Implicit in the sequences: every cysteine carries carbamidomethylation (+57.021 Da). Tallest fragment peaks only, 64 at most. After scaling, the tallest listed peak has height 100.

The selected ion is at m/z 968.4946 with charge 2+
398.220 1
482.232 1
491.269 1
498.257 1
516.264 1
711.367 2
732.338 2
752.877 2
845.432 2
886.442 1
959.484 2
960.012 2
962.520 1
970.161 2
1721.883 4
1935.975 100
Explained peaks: 962.52 [y9], 1721.88 [y16], 516.26 [b5], 732.34 [b7 +TD], 845.43 [b8 +I], 752.88 [y14-NH3²⁺], 498.26 [b5-H2O], 886.44 [b17-H2O²⁺], 959.48 [precursor-H2O²⁺], 1935.98 [precursor]
Hits:
1. VDSLTTDIEEVKDSAVSK (prob. 90%)
Share of listed intensity explained: 92% | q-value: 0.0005 | Taxon: Flavobacterium johnsoniae | Order not fixed by the main ion series: V1-D2, S3-T5, T6-D7, E10-K18

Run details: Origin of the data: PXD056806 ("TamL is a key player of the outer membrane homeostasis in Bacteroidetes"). Sample source (organism): Flavobacterium johnsoniae. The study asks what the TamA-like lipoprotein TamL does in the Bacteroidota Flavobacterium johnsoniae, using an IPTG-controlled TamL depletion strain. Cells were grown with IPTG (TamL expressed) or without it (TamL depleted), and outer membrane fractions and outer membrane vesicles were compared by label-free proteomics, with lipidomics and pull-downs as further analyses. Experimental condition: medium: CYE medium. Proteins were subjected to digestion with trypsin. Acquisition was done on timsTOF Pro.